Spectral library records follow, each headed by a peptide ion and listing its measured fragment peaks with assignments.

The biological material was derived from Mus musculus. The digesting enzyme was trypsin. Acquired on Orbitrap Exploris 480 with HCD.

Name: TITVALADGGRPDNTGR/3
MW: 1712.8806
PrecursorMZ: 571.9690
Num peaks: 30
173.128 14 TV-CO internal
175.119 10 y1
185.165 27
187.144 78 a2
189.086 6
201.124 9 TV internal
215.139 11 b2
216.097 6 NT internal
251.103 17
255.145 8
272.162 7 TVA internal
310.178 15
342.180 6
465.232 34 y9++
491.896 6
522.752 7 y10++
558.266 13 y11++
598.263 9
606.321 6
614.812 13 y12++
642.355 6
650.321 39 y13++
659.301 14 y6
699.857 22 y14++
711.346 10
735.379 11
750.380 100 y15++
839.413 8
929.472 33 y9
1098.481 9 y11-NH3
Chance of being right: 0.99

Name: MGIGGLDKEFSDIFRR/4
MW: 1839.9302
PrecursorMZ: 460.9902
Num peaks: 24
171.112 10 GI internal
175.120 12 y1
190.093 9
220.992 8
243.054 11
262.913 9
296.190 27 y4++
356.961 9
362.623 9
399.887 12 y9+++
448.988 10
470.753 28 y7++
496.843 11
513.935 24 y13+++
514.607 15
535.276 19 y8++
599.324 25 y9++
599.825 28 y9++ M+1
656.832 12 y10++
657.336 22
741.893 12 y12++
761.895 19 y13-NH3++
762.382 11
770.398 100 y13++
Chance of being right: 0.99

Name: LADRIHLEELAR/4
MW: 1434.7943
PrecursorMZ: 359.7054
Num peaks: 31
175.119 66 y1
177.103 36
221.858 16
246.155 82 y2
283.167 83
296.167 20
297.164 46
339.705 76
340.213 26
341.018 31
342.016 21
343.173 21 ADR internal
353.703 57 b6++
378.151 17
410.247 22 b7++
418.227 26
435.578 29
441.578 71 y11+++
470.274 23 y4-H2O
474.770 36 b8++
488.284 59 y4
489.281 27
514.270 26
539.789 19
565.324 21
593.319 100
599.314 53 y5-H2O
607.313 18
617.325 84 y5
706.402 36 b6
730.409 27 y6
Chance of being right: 0.98

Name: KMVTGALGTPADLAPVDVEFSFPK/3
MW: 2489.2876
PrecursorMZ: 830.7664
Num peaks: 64
187.145 6
197.129 14 PV internal
199.181 9
227.177 6
244.165 17 y2
284.124 50 PAD internal
312.155 16 PVD internal
369.211 6 LGTP internal
379.710 5 b8++
391.233 8 y3
397.206 5 PADL internal
411.221 9 PVDV internal
465.282 5
468.245 8 PADLA internal
478.269 8 y4
540.268 11 PVDVE internal
546.254 11
562.795 17 b12-H2O++
571.802 8 b12++
582.800 31 y10++
585.264 10
588.316 9 b6
603.273 30
625.333 10 y5
627.310 7
659.346 6
687.336 7 PVDVEF internal
701.396 18 b7
713.393 7
718.310 6
732.323 9
733.372 7
754.382 12 y6
756.363 11
758.420 18 b8
772.952 16
774.374 7
777.359 5
779.950 8
795.356 11
813.377 15
823.450 7
841.472 14 b9-H2O
853.444 12 y7
859.471 49 b9
903.432 7
921.445 7
932.486 18
944.026 7
968.478 34 y8
1001.544 18
1045.573 13
1046.562 7
1058.587 6
1067.550 17 y9
1068.538 12
1108.565 9
1142.584 43 b12
1164.594 100 y10
1187.680 9
1235.643 11 y11
1255.674 6 b13
1326.704 15 b14
1327.716 16 b14 M+1
Chance of being right: 0.99

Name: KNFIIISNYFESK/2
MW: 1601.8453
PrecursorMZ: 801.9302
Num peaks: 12
234.146 34 y2
306.857 26
375.203 32 NFI internal
577.118 33
761.803 40
787.365 30 y6
874.389 55 y7
987.482 100 y8
1100.574 91 y9
1101.552 39
1213.625 44
1360.716 38 y11
Chance of being right: 0.99

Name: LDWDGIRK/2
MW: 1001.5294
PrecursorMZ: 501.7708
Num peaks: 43
110.071 16
120.081 37
129.102 32 y1-H2O
130.065 14
130.086 10 y1-NH3
132.081 9
132.126 8
136.076 31
147.113 12 y1
158.061 12
159.092 75 imm W
173.128 15
175.119 38
183.114 15
197.131 8
201.123 39 a2
215.139 17
229.119 31 b2
242.151 17
272.172 76
274.119 9 DW-CO internal
302.114 13 DW internal
317.218 8
345.225 21
365.209 17
379.205 33 y6-NH3++
379.696 9
380.571 9
387.717 34 y6++
445.231 24 y7++
473.320 85 y4
530.232 9
545.305 9
567.254 12
588.345 85 y5
646.331 27
658.387 10
743.351 9
758.363 15
761.359 20
774.424 100 y6
871.444 13 y7-H2O
889.452 91 y7
Chance of being right: 0.99